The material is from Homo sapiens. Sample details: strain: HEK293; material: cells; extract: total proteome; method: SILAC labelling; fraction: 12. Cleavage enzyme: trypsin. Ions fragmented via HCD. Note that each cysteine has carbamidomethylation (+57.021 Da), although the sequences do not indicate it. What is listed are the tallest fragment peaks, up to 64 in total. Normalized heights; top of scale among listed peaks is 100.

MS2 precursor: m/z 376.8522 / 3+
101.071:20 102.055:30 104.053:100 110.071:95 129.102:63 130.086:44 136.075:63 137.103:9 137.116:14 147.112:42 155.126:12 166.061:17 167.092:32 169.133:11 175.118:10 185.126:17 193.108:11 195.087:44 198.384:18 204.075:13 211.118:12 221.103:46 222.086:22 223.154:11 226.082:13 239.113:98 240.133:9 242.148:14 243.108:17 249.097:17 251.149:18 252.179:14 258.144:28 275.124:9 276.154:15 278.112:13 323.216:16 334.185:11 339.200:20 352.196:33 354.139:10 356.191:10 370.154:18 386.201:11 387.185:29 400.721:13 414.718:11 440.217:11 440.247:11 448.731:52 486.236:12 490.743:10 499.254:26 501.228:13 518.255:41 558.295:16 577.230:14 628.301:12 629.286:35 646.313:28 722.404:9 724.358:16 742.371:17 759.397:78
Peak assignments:
104.053 immonium M
239.113 TH internal
110.071 immonium H
759.397 y6
129.102 y1-H2O
448.731 y7^2
221.103 TH-H2O internal
130.086 y1-NH3
147.112 y1
518.255 y4
629.286 y5-NH3
352.196 THL internal
102.055 immonium E
387.185 y3-NH3
258.144 y2-H2O
646.313 y5
499.254 y8^2
101.071 immonium Q
370.154 b3
251.149 HL internal
243.108 QN internal
742.371 y6-NH3
276.154 y2
242.148 LQ internal
501.228 y4-NH3
628.301 y5-H2O
211.118 TH-CO internal
440.217 y7-NH3^2
334.185 THL-H2O internal
386.201 y3-H2O
223.154 HL-CO internal
490.743 y8-NH3^2
356.191 LQN internal
Best hit: MTHLQNQEK (99%)
Mods: none
Calculated mass: 1127.5393 Da
From protein: Pericentrin (PCNT, O95613)
Taxon: Homo sapiens
Stretches of unproven order: N6-Q7